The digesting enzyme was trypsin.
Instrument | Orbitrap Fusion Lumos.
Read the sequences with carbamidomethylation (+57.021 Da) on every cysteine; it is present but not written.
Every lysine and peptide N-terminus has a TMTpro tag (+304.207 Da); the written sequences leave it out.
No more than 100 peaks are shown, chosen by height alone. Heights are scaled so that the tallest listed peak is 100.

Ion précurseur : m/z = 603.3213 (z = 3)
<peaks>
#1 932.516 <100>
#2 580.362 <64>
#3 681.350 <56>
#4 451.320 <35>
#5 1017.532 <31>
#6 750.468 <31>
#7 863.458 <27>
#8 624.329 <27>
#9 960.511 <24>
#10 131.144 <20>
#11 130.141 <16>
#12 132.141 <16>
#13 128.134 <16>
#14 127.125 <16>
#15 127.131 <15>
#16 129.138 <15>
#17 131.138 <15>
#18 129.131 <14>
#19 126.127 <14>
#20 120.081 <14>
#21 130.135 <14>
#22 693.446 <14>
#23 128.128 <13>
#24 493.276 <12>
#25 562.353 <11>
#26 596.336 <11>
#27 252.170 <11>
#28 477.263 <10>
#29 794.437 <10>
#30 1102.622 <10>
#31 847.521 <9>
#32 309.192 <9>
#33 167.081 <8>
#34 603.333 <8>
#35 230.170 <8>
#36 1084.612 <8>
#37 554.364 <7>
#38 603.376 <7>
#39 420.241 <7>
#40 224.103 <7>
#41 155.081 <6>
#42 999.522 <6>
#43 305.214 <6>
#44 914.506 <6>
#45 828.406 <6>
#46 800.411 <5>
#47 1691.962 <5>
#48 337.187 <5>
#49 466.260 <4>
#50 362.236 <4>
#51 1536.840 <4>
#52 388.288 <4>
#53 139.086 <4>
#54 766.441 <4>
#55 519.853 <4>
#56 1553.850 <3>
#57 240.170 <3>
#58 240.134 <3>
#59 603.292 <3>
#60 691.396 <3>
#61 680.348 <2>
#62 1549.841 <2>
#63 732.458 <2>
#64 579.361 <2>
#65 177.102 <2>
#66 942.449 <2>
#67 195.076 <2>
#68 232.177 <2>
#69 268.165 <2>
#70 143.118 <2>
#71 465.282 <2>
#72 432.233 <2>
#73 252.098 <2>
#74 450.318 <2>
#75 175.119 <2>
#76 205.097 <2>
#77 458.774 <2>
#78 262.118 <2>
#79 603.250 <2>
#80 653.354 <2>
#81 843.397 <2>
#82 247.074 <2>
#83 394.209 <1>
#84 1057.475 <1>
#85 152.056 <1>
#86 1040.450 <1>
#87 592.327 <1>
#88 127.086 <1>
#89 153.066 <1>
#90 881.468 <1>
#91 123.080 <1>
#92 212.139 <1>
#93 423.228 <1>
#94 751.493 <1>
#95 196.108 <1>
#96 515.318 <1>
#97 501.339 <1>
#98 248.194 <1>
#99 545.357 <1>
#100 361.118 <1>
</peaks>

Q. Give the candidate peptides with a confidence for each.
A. DGFGLS(+79.97)PGIEK
Reliability: near certain
Runners-up: none close

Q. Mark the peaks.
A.
- immonium F, 120.081
- reporter ion, 126.127
- internal PG-CO, 127.086
- reporter ion, 127.125
- reporter ion, 127.131
- reporter ion, 128.128
- reporter ion, 128.134
- reporter ion, 129.131
- reporter ion, 129.138
- reporter ion, 130.135
- reporter ion, 130.141
- reporter ion, 131.138
- reporter ion, 131.144
- reporter ion, 132.141
- internal PG, 155.081
- internal GF-CO, 177.102
- internal GF, 205.097
- internal GFG, 262.118
- internal PGI, 268.165
- tag ion, 305.214
- b1, 420.241
- y1, 451.320
- y6-H3PO4^2, 458.774
- b2, 477.263
- y7-H3PO4^2, 515.318
- y2-H2O, 562.353
- y2, 580.362
- a3, 596.336
- b3, 624.329
- a4, 653.354
- b4, 681.350
- y3, 693.446
- y4-H2O, 732.458
- y4, 750.468
- a5, 766.441
- b5, 794.437
- y5, 847.521
- b6-H3PO4, 863.458
- b7-H3PO4, 960.511
- b8-H3PO4, 1017.532

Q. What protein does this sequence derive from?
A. A-kinase anchor protein 9 (Akap9, Q70FJ1), residues 3689 to 3699.

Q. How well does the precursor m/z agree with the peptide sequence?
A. The expected m/z is 603.3211, making the error +0.4 ppm.

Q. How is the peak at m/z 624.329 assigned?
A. The ion observed at m/z 624.329 is b3. It represents the first 3 residues (DGF), charge 1+.

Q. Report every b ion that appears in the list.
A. b1, b2, b3, b4 and b5.